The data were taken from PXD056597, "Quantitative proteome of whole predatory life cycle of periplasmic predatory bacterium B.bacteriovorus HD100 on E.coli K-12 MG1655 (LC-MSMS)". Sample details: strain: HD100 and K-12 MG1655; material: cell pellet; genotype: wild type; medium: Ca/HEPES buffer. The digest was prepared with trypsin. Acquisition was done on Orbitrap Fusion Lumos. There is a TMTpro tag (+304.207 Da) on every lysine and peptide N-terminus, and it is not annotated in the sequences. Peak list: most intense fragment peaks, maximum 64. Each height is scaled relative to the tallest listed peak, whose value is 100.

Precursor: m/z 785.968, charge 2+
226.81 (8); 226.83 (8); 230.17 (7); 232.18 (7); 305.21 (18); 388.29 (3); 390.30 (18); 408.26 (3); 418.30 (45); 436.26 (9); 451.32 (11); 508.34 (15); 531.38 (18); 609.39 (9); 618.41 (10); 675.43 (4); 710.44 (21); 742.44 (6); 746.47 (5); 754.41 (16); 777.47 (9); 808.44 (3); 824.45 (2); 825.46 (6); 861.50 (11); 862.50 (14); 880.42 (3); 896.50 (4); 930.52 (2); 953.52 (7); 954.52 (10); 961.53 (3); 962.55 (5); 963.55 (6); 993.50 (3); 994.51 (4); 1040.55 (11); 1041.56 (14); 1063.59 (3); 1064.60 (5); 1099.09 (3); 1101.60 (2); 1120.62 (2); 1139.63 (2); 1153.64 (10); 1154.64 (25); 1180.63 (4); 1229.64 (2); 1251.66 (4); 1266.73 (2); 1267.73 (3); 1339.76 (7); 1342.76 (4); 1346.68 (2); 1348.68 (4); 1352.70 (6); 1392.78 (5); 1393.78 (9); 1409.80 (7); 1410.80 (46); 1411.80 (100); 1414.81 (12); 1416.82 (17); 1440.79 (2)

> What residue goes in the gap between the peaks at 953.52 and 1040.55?
The difference is 87.03, which corresponds to serine (S), residue mass 87.03.

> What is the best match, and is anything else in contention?
ILSGADTTGK
Assignment confidence: 0.99

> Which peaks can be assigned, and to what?
451.32 (y1+) | 508.34 (y2+) | 609.39 (y3+) | 710.44 (y4+) | 825.46 (y5+) | 896.50 (y6+) | 953.52 (y7+) | 1040.55 (y8+) | 1153.64 (y9+) | 418.30 (b1+) | 531.38 (b2+) | 618.41 (b3+) | 675.43 (b4+) | 746.47 (b5+) | 861.50 (b6+) | 962.55 (b7+) | 1063.59 (b8+) | 1120.62 (b9+) | 808.44 (y5-NH3+) | 390.30 (a1+) | 305.21 (cleaved tag) | 1041.56 (y8+ isotope)

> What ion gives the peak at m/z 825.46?
What appears at m/z 825.46 is y5+, namely the last 5 residues (DTTGK), charge 1+.

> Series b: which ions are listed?
b1, b2, b3, b4, b5, b6, b7, b8 and b9.

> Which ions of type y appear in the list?
y1, y2, y3, y4, y5, y6, y7, y8 and y9.